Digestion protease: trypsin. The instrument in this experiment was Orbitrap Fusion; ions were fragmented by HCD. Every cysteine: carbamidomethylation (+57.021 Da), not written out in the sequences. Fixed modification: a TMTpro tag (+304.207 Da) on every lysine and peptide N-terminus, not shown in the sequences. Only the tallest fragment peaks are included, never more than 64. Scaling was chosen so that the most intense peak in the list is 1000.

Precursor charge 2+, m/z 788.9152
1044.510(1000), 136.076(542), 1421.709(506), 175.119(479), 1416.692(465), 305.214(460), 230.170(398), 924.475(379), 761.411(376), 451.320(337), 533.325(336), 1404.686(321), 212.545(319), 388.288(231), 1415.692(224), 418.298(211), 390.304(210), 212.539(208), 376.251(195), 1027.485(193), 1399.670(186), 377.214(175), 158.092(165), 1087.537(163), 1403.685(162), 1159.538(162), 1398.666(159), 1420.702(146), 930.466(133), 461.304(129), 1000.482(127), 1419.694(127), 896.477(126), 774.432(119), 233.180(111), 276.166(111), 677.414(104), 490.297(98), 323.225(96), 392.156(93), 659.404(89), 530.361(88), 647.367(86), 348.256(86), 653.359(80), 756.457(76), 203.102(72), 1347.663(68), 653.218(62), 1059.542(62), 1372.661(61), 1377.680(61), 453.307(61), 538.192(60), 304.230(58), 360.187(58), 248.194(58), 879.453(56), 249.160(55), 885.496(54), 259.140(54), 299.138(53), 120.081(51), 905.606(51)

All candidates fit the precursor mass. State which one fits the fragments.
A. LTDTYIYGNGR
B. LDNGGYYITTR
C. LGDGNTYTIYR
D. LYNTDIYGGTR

Chosen: B (LDNGGYYITTR).

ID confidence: almost certain, 99%
Peak annotations:
| m/z | ion |
|---|---|
| 175.119 | y1 |
| 276.166 | y2 |
| 377.214 | y3 |
| 490.297 | y4 |
| 653.359 | y5 |
| 930.466 | y8 |
| 1044.510 | y9 |
| 1159.538 | y10 |
| 418.298 | b1 |
| 533.325 | b2 |
| 647.367 | b3 |
| 761.411 | b5 |
| 924.475 | b6 |
| 1087.537 | b7 |
| 158.092 | y1-NH3 |
| 259.140 | y2-NH3 |
| 360.187 | y3-NH3 |
| 1027.485 | y9-NH3 |
| 390.304 | a1 |
| 896.477 | a6 |
| 1059.542 | a7 |
| 203.102 | int. TT |
| 392.156 | int. NGGY |
| 136.076 | immonium Y |
| 305.214 | whole tag |